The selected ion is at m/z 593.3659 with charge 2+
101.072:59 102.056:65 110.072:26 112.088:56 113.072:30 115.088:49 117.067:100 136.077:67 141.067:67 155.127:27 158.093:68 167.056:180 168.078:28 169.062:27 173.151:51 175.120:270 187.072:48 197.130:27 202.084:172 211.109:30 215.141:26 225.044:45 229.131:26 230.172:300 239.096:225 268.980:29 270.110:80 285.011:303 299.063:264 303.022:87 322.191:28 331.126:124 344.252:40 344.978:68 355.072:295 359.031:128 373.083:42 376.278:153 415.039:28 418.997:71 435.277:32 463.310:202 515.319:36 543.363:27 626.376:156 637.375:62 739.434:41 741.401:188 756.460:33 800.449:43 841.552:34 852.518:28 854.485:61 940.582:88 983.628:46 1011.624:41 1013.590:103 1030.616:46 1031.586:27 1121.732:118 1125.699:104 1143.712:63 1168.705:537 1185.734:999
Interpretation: [+229.1629]-RQELLAAR (probable, 90%)
Modifications: a TMT 6/10/11-plex tag on the N-terminus
Formula: C48[13C]4H93N16[15N]O14
Bond coverage: 5 of 7
Protein: Malate synthase (aceB, Q0K9K7)
Position in protein: 42-49
Species: Cupriavidus necator
Order not shown by the fragments: R1-E3
Ions assigned: 101.072 -> Imm-Q, 102.056 -> Imm-E, 112.088 -> Imm-R-NH3, 158.093 -> y_1-NH3+, 175.120 -> y_1+, 229.131 -> y_2-NH3+, 230.172 -> intact tag, 435.277 -> b_5++, 543.363 -> y_5+, 739.434 -> b_4-NH3+, 756.460 -> b_4+, 852.518 -> b_5-NH3+, 940.582 -> b_6+, 983.628 -> a_7+, 1011.624 -> b_7+, 1185.734 -> precursor+

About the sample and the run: The sample was sourced from Cupriavidus necator H16. Sample conditions: strain: H16; material: cells. Cleavage enzyme: trypsin. The instrument used was Q Exactive. Fragment peaks have been charge-reduced to 1+ wherever their charge could be determined.